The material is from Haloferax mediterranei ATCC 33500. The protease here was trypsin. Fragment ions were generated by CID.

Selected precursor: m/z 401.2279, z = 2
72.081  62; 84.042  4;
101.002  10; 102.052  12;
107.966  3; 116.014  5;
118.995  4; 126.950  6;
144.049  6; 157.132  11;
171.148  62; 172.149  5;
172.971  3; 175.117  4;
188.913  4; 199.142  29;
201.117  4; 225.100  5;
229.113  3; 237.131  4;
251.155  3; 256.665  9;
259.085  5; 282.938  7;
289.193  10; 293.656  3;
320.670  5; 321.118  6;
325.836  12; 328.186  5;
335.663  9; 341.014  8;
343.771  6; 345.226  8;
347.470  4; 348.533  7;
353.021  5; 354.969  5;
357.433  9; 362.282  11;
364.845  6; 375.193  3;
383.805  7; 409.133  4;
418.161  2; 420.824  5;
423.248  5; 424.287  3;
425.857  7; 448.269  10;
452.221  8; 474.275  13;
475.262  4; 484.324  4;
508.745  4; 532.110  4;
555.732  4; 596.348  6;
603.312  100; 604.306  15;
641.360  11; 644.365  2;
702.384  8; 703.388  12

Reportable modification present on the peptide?
The answer is no.

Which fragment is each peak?
y1 +R	175.117
y3 +GL	345.226
y4 +E	474.275
y5 +E	603.312
y6 +V	702.384
b2 +VV	199.142
b3 +E	328.186
a2	171.148
imm(V)	72.081
a2 13C	172.149

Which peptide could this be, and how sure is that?
VVEEGLR
Match probability: 0.90
Lower-ranked matches: none